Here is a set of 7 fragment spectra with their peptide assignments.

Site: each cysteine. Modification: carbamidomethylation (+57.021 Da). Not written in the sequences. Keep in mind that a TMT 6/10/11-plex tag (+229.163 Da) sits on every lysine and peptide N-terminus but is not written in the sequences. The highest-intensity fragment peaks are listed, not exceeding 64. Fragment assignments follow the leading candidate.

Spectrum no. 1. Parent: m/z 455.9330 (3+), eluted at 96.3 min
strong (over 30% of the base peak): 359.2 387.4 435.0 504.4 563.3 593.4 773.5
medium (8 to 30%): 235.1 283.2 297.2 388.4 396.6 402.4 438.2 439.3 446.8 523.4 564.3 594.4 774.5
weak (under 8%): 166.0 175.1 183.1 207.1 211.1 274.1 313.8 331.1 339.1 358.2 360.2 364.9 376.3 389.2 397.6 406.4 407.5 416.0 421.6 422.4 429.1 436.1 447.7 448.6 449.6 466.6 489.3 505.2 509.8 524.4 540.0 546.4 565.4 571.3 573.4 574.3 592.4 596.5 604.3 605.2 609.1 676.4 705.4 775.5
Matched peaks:
- 387.4: y6++
- 359.2: b1
- 504.4: y8++
- 593.4: b3
- 773.5: y6
- 563.3: y4
- 774.5: y6 M+1
- 297.2: b3++
- 594.4: b3 M+1
- 402.4: b5++
- 438.2: b2-H2O
- 564.3: y4 M+1
- 676.4: y5
- 360.2: b1 M+1
- 175.1: y1
Assignment: EPHPLQFLR (0.99)

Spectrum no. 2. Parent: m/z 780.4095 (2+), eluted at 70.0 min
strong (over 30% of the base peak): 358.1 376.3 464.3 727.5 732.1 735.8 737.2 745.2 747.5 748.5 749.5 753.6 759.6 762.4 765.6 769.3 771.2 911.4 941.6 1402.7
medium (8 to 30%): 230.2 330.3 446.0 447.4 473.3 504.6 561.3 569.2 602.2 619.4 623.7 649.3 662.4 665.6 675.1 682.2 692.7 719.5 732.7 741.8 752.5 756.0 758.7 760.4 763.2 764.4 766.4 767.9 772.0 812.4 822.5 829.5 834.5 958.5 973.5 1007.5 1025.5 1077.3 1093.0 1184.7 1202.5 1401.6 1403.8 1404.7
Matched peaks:
- 771.2: precursor-H2O++
- 748.5: y4
- 941.6: b5
- 911.4: y5
- 376.3: y1
- 358.1: b1
- 619.4: y3
- 649.3: b3
- 330.3: a1
- 1202.5: y7
- 1184.7: b7 or y7-H2O
- 447.4: y5-H2O++
- 812.4: b4
Assignment: QYQYENEK (0.95)

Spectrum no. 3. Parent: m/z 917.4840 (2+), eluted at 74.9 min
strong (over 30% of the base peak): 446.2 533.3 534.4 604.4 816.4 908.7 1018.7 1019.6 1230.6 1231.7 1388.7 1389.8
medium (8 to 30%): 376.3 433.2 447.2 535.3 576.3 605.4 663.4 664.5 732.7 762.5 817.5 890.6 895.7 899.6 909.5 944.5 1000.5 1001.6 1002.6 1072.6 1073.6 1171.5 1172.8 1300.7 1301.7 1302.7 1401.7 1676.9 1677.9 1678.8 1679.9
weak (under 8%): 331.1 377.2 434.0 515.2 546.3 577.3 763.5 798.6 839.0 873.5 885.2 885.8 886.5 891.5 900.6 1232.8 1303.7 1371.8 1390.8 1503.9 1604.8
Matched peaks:
- 816.4: b6
- 1230.6: y9
- 446.2: b2
- 1018.7: y7
- 908.7: precursor-H2O++
- 1231.7: y9 M+1
- 604.4: b4
- 1388.7: y11
- 1389.8: y11 M+1
- 1019.6: y7 M+1
- 534.4: y3
- 533.3: b3
- 817.5: b6 M+1
- 1001.6: y7-NH3
- 1301.7: y10
- 663.4: y4
- 576.3: a4
- 1300.7: b10
- 1000.5: y7-H2O
- 433.2: y2
- 1171.5: b9
- 762.5: y5
- 535.3: y3 M+1
- 447.2: b2 M+1
- 664.5: y4 M+1
- 1072.6: b8
- 1002.6: y7-NH3 M+1
- 605.4: b4 M+1
- 1073.6: b8 M+1
- 376.3: y1
- 944.5: b7
- 890.6: y6
- 1401.7: b11
- 1302.7: y10 M+1
- 1371.8: y11-NH3
- 891.5: y6 M+1
- 873.5: y6-NH3
- 515.2: b3-H2O
- 331.1: b1
- 1503.9: y12
- 763.5: y5 M+1
- 434.0: y2 M+1
Assignment: TDSAPDQQVETGK (0.99)

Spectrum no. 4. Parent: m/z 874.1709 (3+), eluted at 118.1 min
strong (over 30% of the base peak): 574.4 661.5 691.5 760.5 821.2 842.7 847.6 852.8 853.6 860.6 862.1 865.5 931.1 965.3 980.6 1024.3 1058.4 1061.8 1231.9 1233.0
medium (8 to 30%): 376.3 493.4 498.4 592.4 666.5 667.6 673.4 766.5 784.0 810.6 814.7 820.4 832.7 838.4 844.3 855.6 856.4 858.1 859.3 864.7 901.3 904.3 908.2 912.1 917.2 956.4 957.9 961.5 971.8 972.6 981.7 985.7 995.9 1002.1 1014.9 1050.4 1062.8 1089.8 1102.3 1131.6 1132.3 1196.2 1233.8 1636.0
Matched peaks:
- 931.1: b13++
- 980.6: b14++
- 661.5: y4
- 1024.3: b15++
- 574.4: y3
- 760.5: y5
- 865.5: b12-H2O++
- 855.6: y6-H2O
- 1102.3: y16++
- 766.5: b10++
- 985.7: b5
- 1636.0: y13
- 856.4: y6-H2O M+1
- 493.4: b5++
- 376.3: y1
- 971.8: b14-H2O++
- 1089.8: y8
Assignment: STPLKPMFGNSEIVSPTK (0.90)

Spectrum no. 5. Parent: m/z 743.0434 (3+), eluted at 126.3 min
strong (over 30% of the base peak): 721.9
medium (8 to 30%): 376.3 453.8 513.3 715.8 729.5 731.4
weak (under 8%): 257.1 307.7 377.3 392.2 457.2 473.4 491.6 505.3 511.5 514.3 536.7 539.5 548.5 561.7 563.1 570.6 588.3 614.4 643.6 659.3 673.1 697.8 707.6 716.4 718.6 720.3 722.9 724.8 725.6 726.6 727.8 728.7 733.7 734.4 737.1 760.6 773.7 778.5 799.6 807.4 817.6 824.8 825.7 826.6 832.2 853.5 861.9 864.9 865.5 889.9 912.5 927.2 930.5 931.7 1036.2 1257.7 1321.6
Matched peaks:
- 376.3: y1
- 513.3: y2
- 453.8: y5++
- 614.4: y3
- 930.5: b6
- 716.4: b4
- 1321.6: b9
- 377.3: y1 M+1
- 307.7: y3++
- 807.4: b11++
- 817.6: b5
- 514.3: y2 M+1
- 257.1: y2++
- 931.7: b6 M+1
- 457.2: b2
- 588.3: b3
Assignment: NLMQTLM(+15.99)EDYETHK (0.99)

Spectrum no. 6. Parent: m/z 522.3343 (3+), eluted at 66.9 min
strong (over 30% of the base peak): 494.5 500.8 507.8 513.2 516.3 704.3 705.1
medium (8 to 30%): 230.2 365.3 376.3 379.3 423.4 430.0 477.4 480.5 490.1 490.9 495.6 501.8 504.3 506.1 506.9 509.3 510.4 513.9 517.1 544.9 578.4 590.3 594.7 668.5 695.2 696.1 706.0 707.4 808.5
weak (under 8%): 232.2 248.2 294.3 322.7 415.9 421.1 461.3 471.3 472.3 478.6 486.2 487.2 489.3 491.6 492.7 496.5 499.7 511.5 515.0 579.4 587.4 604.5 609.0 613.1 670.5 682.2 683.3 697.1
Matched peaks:
- 494.5: b5++
- 516.3: precursor-H2O+++
- 490.1: y7++
- 379.3: b3++
- 578.4: y3
- 376.3: y1
- 430.0: b4++
- 707.4: y4
- 477.4: y2
- 808.5: y5
- 544.9: b6++
- 461.3: y6++
- 587.4: b1
- 579.4: y3 M+1
Assignment: KGLTETTK (0.99)

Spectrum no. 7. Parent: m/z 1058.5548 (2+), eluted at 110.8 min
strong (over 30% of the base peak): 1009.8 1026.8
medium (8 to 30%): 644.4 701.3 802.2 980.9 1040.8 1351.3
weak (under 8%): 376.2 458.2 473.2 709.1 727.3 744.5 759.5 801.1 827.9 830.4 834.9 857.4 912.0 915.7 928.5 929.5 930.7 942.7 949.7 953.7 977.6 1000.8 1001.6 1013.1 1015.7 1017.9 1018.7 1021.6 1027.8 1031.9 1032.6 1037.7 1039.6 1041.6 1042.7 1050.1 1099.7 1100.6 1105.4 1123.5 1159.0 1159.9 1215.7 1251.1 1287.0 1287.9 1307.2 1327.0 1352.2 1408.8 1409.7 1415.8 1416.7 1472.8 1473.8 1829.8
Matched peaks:
- 644.4: y4 or b4
- 701.3: y5
- 830.4: y6
- 458.2: b2
- 1415.8: b11
- 376.2: y1
- 1099.7: y9
- 1416.7: b11 M+1
Assignment: LDADM(+15.99)PEVAVEGPNGK (0.99)

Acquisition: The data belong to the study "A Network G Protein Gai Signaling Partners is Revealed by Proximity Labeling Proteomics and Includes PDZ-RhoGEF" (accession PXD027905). The sample under study is from Homo sapiens. The proteins had been digested by trypsin. Spectra were recorded on Orbitrap Fusion using CID fragmentation. Low-resolution MS/MS; allow 0.5 m/z on fragment masses.